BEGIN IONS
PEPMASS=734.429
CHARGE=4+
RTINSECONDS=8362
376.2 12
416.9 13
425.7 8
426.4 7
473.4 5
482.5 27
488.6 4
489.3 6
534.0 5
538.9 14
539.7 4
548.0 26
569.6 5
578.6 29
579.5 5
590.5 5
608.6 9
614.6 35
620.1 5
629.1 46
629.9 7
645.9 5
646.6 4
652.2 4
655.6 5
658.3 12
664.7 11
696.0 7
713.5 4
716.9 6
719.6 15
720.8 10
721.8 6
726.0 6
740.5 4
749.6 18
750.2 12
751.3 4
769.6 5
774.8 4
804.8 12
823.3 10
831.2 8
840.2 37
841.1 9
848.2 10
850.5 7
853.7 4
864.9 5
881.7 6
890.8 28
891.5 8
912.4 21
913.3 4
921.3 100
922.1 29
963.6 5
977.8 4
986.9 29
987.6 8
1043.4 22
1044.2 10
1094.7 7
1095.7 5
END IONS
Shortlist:
- K(+229.16)YETVIMPVFGIATPFHIATIK(+229.16) (confidence 0.95)
Modified residues: a TMT 6/10/11-plex tag on K1 and a TMT 6/10/11-plex tag on K22; Formula: C135[13C]8H226N28[15N]2O33S; Intensity explained: 63%; Cleavages seen: 11 of 21; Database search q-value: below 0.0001; Source protein: FACT complex subunit SPT16 (SUPT16H, Q9Y5B9); Location: 534-555; Neutral mass: 2933.687 Da; Residues whose order the peaks leave open: K1-V5, P8-V9, G11-I12, P15-A19
Annotation: y15²⁺ 921.3, y9²⁺ 629.1, b13²⁺ 840.2, y15³⁺ 614.6, y16²⁺ 986.9, y8²⁺ 578.6, b14²⁺ 890.8, b6²⁺ 482.5, b7²⁺ 548.0, y17²⁺ 1043.4, y12²⁺ 749.6, b10²⁺ 719.6, y16³⁺ 658.3, y1 376.2, b12²⁺ 804.8, y10²⁺ 664.7, y13²⁺ 823.3, b5²⁺ 425.7, b7 1094.7, b5 850.5, y2 489.3, b6 963.6, b7+i 1095.7, y3 590.5

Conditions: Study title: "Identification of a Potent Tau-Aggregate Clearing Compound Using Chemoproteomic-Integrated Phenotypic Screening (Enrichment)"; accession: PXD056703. This sample is of Homo sapiens origin. Recorded for this sample: strain: SH-SY5Y; material: cell lysate; extract: streptavidin enrichment of probe-labelled proteins. The enzyme used for digestion was trypsin. Instrument: Orbitrap Fusion Lumos, CID. Fragments were measured at unit resolution, so match them within 0.5 m/z.